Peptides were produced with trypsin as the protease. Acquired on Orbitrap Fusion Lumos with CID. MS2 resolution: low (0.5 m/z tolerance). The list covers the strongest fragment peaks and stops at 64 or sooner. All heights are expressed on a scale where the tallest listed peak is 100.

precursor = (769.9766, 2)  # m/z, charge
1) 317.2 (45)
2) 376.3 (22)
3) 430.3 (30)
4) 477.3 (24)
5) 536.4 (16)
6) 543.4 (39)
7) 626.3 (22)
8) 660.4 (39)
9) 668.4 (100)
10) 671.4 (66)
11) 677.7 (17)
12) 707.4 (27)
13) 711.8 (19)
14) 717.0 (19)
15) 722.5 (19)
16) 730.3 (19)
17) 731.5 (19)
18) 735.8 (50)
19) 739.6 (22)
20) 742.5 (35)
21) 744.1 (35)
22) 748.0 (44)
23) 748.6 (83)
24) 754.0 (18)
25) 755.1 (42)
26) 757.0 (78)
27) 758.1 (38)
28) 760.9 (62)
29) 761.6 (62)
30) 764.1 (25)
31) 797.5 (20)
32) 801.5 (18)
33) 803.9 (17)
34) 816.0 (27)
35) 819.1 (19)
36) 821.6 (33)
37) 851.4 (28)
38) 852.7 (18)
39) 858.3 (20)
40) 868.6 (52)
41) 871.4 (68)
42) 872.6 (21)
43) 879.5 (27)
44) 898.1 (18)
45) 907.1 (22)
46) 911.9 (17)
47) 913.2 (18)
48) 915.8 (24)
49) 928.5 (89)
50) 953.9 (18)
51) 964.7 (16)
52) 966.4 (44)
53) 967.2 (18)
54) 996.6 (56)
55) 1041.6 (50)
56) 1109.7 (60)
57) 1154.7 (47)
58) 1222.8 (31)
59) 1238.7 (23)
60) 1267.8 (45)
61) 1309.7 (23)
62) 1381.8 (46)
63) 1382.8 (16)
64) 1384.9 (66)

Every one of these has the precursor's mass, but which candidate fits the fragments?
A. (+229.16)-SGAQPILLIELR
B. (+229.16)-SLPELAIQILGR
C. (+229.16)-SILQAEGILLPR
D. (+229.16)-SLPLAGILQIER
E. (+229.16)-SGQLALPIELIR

Answer: C

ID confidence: secure, 99%
Assigned peaks: 668.4 y6, 928.5 b7, 871.4 b6, 671.4 b4, 760.9 parent-H2O++, 1109.7 y10, 996.6 y9, 868.6 y8, 1041.6 b8, 1154.7 b9, 317.2 b1, 1267.8 b10, 543.4 b3, 742.5 b5, 1222.8 y11, 430.3 b2, 872.6 b6 iso1, 797.5 y7